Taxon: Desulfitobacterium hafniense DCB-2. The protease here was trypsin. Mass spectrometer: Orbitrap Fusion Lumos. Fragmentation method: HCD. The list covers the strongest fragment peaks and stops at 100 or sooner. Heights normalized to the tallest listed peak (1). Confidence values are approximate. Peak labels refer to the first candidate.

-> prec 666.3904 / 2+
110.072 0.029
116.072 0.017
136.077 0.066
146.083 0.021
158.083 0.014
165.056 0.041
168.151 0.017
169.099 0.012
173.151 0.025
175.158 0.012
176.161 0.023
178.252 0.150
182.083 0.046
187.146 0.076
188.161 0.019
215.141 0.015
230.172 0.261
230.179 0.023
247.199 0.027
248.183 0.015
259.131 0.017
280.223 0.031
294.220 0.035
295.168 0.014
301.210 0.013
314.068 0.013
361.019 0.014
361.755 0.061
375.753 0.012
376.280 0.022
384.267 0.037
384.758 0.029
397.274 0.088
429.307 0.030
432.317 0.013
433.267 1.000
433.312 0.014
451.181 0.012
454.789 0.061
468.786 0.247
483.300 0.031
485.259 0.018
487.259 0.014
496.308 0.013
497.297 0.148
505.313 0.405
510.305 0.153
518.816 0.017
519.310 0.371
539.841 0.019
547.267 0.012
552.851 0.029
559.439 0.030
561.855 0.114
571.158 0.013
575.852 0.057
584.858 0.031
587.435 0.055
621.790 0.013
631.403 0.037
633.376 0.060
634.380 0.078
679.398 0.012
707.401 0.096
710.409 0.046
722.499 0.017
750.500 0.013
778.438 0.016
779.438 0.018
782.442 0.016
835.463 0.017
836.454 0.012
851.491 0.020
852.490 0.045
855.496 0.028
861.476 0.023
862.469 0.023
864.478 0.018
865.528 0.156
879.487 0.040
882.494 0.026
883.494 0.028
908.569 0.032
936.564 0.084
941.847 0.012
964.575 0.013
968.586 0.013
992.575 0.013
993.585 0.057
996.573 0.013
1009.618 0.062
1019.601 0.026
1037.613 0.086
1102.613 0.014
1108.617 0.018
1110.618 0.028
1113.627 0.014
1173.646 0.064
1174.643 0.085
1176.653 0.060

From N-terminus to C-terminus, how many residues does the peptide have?
7 residues.

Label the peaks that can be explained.
182.083 = y1, 295.168 = y2, 587.435 = b1, 750.500 = b2, 865.528 = b3, 936.564 = b4, 468.786 = b4++, 1037.613 = b5, 519.310 = b5++, 575.852 = b6++, 1019.601 = b5-H2O, 510.305 = b5-H2O++, 559.439 = a1, 722.499 = a2, 908.569 = a4, 1009.618 = a5, 136.077 = imm Y, 230.172 = tag ion

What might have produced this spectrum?
[+229.1629]-K[+229.1629]YDATIY
Estimated confidence: 98%

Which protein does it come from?
Iron-sulfur cluster carrier protein (Dhaf_3049, B8G011), residues 195 to 201.